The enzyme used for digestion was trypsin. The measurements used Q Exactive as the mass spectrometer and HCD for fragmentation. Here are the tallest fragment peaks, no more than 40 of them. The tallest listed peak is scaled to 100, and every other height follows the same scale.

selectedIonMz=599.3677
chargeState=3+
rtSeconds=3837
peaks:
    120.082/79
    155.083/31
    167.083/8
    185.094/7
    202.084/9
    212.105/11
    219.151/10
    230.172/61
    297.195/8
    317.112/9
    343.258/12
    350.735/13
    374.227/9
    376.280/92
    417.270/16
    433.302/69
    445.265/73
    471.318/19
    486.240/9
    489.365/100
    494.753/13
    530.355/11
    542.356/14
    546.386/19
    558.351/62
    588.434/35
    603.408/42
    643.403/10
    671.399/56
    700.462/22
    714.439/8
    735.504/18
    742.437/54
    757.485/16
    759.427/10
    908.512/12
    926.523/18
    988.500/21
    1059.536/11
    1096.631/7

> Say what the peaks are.
376.280 -> y1, 433.302 -> y2, 546.386 -> y3, 603.408 -> y4, 700.462 -> y5, 350.735 -> y5++, 757.485 -> y6, 343.258 -> b1, 471.318 -> b2, 542.356 -> b3, 671.399 -> b4, 742.437 -> b5, 926.523 -> b7, 1096.631 -> b9, 908.512 -> b7-H2O, 643.403 -> a4, 714.439 -> a5, 155.083 -> int GP, 167.083 -> int PS-H2O, 185.094 -> int PS, 212.105 -> int GPG, 230.172 -> intact tag

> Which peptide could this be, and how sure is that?
(+229.16)-LQAEAPSLGPGLGK(+229.16)
Reliability: confident

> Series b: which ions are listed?
b1, b2, b3, b4, b5, b7 and b9.

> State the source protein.
Collagen alpha-1(XVII) chain (Col17a1, Q07563, Mus musculus), residues 531 to 544.